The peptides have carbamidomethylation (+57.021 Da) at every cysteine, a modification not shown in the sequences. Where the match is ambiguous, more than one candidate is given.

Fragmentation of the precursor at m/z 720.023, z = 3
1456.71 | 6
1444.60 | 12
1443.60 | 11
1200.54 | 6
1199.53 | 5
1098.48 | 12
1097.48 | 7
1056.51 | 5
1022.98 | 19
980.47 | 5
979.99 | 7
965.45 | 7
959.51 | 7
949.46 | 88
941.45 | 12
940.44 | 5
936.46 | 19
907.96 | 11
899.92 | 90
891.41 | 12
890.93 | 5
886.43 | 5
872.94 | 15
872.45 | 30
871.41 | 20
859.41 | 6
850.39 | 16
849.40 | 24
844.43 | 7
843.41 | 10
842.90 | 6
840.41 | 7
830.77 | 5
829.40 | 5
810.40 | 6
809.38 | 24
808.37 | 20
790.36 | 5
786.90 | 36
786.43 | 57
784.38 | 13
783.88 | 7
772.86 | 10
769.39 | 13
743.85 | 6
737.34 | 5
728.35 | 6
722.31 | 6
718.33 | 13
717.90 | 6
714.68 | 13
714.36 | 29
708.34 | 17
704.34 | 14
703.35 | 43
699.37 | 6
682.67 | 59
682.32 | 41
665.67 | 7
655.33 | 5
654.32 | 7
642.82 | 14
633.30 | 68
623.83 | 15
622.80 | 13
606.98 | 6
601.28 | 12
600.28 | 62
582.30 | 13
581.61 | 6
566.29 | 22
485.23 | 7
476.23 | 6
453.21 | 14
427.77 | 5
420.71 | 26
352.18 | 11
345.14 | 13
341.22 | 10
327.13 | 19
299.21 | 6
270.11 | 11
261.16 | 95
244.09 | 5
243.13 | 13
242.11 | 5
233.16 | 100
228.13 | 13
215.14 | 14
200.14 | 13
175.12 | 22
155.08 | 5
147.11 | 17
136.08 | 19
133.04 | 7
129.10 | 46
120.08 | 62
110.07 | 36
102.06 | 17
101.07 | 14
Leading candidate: IFVGGIKEDTEEHHLRDY
Certainty: low
Runners-up: LFVGGIKEDTEEHHLRDY, low
Observed mass: 2157.047 Da
Annotated peaks under the best match:
102.06,imm(E)
110.07,imm(H)
120.08,imm(F)
136.08,imm(Y)
228.13,int(GGI)
233.16,a2
261.16,b2
299.21,int(GIK)
352.18,y5(2+)
420.71,y6(2+)
453.21,y3
476.23,y7-18(2+)
485.23,y7(2+)
566.29,y4
600.28,y9(2+)
633.30,y16(3+)
682.32,y17(3+)
703.35,y5
714.36,p-17(3+)
722.31,y11(2+)
728.35,b13(2+)
840.41,y6
842.90,y13(2+)
843.41,y13(2+)+i
844.43,b15-18(2+)
871.41,y14(2+)
890.93,y15-18(2+)
891.41,y15-17(2+)
899.92,y15(2+)
940.44,y16-18(2+)
949.46,y16(2+)
959.51,b9
979.99,b17-18(2+)
980.47,b17-17(2+)
1022.98,y17(2+)
1098.48,y8
1199.53,y9
1200.54,y9+i
1443.60,y11
1444.60,y11+i

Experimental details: Organism: Homo sapiens. Peptides were fragmented with HCD.